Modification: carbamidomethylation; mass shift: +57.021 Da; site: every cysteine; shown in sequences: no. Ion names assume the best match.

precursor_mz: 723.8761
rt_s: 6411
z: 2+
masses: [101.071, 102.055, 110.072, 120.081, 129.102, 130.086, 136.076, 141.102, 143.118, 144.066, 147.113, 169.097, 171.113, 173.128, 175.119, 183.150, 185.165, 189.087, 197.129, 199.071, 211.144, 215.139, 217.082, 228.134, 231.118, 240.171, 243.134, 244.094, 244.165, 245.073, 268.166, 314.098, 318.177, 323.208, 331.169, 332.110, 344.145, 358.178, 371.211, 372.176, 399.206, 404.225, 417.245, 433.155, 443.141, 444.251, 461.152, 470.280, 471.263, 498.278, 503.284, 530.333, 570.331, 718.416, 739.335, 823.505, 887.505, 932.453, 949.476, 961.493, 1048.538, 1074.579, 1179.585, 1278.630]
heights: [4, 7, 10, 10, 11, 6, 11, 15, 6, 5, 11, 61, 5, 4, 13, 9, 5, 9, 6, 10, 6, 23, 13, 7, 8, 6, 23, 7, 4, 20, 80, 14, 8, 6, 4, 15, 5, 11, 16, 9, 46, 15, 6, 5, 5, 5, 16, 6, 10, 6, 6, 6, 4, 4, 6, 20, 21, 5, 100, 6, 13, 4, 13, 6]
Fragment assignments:
y1 +R 175.119
y3 +QT 404.225
y6 +YGD 739.335
y8 +PI 949.476
y9 +V 1048.538
y10 +M 1179.585
b2 +PA 169.097
b3 +V 268.166
b4 +M 399.206
b5 +V 498.278
y8-NH3 932.453
a2 141.102
a3 240.171
a4 371.211
a5 470.280
int. AV-CO 143.118
int. AV 171.113
int. PI-CO 183.150
int. VP 197.129
int. PI 211.144
int. VM 231.118
int. DQ 244.094
Q immonium 101.071
Y immonium 136.076
Ranked matches:
1. PAVMVPIYGDQTR, probability 0.99
Modifications: none
Mass error: +2.7 ppm
Cleavages seen: 7 of 12
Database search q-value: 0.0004
Protein's organism: Caenorhabditis elegans

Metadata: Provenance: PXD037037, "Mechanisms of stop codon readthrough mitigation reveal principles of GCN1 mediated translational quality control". The study covers Caenorhabditis elegans and Homo sapiens. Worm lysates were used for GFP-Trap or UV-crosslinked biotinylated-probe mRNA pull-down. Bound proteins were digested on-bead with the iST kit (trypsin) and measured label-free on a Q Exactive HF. Cleaved with trypsin. The spectra come from Q Exactive HF, and fragmentation was by HCD.